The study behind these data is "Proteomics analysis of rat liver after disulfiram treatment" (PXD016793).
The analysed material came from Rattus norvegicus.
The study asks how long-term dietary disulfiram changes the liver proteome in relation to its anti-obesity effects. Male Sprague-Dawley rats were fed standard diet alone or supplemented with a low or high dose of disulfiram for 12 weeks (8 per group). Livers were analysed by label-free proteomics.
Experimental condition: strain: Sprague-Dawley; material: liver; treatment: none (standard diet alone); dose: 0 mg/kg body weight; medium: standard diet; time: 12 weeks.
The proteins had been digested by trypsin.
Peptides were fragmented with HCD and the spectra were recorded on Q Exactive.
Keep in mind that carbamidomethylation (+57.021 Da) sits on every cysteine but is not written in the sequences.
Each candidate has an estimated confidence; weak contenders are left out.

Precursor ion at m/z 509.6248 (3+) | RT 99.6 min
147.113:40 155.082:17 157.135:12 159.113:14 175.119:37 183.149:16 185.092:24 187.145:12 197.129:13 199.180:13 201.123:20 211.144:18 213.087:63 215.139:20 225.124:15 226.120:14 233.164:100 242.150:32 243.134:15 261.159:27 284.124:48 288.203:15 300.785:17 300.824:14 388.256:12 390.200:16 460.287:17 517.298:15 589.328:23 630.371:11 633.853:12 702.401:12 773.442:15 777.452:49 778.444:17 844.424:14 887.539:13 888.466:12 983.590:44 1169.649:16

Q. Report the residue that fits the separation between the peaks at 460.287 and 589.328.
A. The residue mass of glutamate (E) is 129.043, which matches the gap of 129.041.

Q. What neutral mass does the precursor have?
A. The m/z less the proton mass (1.00728), all multiplied by 3, is 1525.853 Da.

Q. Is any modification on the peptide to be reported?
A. The answer is no.

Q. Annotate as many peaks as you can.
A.
  147.113 y(1)
  233.164 a(2)
  261.159 b(2)
  284.124 internal PDA
  460.287 y(4)
  589.328 y(5)
  633.853 y(12)++
  773.442 y(7)
  983.590 y(9)
  1169.649 y(11)

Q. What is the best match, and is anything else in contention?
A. LFPDAPLALEANKK
Match probability: 99%
Runners-up: none

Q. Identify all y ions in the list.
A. y1, y4, y5, y7, y9, y11 and y12.

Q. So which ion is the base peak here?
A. At m/z 233.164: a(2), corresponding to the first 2 residues (LF), charge 1+, minus CO.

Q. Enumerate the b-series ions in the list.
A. b2.